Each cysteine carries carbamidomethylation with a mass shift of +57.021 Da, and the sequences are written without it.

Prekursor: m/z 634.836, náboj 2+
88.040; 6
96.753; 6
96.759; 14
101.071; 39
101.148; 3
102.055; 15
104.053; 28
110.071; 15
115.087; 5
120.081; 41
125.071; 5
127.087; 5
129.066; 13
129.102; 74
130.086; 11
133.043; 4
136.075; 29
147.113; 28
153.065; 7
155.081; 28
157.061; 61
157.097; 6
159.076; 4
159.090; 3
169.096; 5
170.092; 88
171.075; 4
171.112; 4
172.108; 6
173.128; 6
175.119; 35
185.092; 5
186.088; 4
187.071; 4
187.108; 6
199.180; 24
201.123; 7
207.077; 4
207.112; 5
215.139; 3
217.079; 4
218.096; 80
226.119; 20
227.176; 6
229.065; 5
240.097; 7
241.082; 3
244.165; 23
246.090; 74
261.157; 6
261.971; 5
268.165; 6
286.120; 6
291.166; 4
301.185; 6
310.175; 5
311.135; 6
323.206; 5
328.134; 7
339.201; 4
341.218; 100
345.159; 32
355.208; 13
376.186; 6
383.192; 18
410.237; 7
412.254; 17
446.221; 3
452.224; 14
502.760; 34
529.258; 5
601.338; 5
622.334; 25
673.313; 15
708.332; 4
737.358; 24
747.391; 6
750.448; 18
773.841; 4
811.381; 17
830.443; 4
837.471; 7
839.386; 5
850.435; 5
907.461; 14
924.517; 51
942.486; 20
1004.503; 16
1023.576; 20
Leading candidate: NMVSSPQIAPPK
Posterior probability: 99%
Modified residues: none | Chemical formula: C55H93N15O17S | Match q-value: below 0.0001 | Residues whose order the peaks leave open: N1-M2, P6-I8
Assignments: imm. Q (101.07) | imm. M (104.05) | y1-H2O (129.10) | y1-NH3 (130.09) | y1 (147.11) | a2 (218.10) | b2-NH3 (229.07) | y2 (244.17) | b2 (246.09) | y3-H2O (323.21) | b3-NH3 (328.13) | int(PQI) (339.20) | y3 (341.22) | b3 (345.16) | y8-H2O 2+ (410.24) | y4 (412.25) | y7 (750.45) | y8 (837.47) | y9 (924.52) | y10 (1023.58)

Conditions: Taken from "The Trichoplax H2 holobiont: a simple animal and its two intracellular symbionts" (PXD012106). This one is from Trichoplax sp. H2. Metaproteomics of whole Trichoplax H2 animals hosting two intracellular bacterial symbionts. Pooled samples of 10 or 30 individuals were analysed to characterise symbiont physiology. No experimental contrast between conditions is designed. Sample conditions: material: whole animals. Proteins were cut into peptides with trypsin. Mass spectrometer: Q Exactive. Fragmentation method: HCD.